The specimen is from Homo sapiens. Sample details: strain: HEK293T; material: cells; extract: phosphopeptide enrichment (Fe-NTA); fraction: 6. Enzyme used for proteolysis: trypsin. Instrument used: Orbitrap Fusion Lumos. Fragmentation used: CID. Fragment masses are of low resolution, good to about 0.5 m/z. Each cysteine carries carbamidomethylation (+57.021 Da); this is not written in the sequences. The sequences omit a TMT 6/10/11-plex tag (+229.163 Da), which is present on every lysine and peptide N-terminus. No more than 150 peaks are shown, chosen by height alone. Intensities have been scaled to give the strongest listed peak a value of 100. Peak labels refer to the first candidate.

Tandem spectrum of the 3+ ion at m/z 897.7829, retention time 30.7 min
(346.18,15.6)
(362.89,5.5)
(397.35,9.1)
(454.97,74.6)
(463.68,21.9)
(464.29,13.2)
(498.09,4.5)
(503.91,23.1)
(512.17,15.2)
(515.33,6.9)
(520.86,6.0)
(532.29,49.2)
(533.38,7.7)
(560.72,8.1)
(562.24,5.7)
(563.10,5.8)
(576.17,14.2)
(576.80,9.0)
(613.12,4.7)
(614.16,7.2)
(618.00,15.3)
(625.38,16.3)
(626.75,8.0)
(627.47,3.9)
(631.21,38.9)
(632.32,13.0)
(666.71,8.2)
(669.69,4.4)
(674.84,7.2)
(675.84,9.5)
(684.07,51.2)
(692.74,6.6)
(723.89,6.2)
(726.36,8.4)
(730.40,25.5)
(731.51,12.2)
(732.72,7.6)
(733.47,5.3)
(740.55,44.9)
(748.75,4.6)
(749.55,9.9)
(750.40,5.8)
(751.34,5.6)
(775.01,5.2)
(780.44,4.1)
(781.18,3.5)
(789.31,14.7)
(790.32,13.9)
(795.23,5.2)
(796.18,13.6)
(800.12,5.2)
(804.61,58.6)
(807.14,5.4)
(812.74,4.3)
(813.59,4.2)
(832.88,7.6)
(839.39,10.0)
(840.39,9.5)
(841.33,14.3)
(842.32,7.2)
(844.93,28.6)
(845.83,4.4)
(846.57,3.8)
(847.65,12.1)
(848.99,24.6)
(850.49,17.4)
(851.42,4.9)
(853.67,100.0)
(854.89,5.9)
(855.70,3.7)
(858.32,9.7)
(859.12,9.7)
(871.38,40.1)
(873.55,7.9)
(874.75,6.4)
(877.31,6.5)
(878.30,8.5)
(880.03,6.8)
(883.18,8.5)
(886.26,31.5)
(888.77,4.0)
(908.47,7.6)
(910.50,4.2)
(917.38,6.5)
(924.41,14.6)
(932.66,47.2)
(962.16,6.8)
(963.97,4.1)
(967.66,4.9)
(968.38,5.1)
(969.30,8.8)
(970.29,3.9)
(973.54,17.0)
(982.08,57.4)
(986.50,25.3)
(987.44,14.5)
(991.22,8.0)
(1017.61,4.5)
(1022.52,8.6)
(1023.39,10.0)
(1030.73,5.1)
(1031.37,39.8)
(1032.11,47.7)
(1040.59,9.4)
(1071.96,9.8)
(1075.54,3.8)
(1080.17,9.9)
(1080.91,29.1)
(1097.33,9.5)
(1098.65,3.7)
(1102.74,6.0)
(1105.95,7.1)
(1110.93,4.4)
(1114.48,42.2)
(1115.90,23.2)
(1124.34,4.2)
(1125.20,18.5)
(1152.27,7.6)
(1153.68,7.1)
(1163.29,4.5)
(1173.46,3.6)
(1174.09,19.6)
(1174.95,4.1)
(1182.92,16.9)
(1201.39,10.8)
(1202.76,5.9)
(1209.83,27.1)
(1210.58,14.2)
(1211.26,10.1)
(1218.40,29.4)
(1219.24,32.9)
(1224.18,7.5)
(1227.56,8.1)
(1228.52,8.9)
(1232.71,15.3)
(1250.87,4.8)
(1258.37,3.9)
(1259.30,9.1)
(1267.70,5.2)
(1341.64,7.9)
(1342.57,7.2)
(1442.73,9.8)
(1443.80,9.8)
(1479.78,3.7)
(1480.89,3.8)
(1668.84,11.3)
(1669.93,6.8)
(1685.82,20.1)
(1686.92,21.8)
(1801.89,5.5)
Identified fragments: y3 +GNR at 346.18 | y4 +W at 532.29 | y5 +V at 631.21 | y6 +V at 730.40 | y7 +Q at 858.32 | y8 +Q at 986.50 | y9 +Q at 1114.48 | y10 +L at 1227.56 | y11 +N at 1341.64 | y12 +T at 1442.73 | y14 +NE at 1685.82 | y17 2+ +KS[Phospho]D at 1163.29 | b4 2+ at 503.91 | b5 2+ +N at 560.72 | b6 2+ +E at 625.38 | b7 2+ +T at 675.84 | b9 2+ +NL at 789.31 | b10 2+ +Q at 853.67 | b17 2+ at 1259.30 | y14-NH3 at 1668.84 | b3-H2O at 873.55 | b3-H3PO4 2+ at 397.35 | b4-H3PO4 2+ at 454.97 | b6-H3PO4 2+ at 576.80 | b7-H3PO4 2+ at 626.75 | b8-H3PO4 2+ at 684.07 | b9-H3PO4 at 1479.78 | b9-H3PO4 2+ at 740.55 | b10-H3PO4 2+ at 804.61 | b12-H3PO4 2+ at 932.66 | b13 2+ or b14-H3PO4 2+ at 1031.37 | y10-NH3 or b17-H3PO4 2+ at 1210.58 | y4 isotope at 533.38 | y5 isotope at 632.32 | y6 isotope at 731.51 | y8 isotope at 987.44 | y11 isotope at 1342.57 | y12 isotope at 1443.80 | b9-H3PO4 isotope at 1480.89 | y14-NH3 isotope at 1669.93 | y14 isotope at 1686.92
Peptide call: HKS[Phospho]DNETNLQQQVVWGNR
Conf.: confident
Other candidates: none
Calculated monoisotopic mass: 2690.3332 Da
Error: -2.3 ppm
Intensity explained: 45%
Backbone bonds with an ion: 14 of 17
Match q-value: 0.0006
Organism: Homo sapiens
Observed mass: 2690.327 Da
Order taken from the database: K2-D4, G16-N17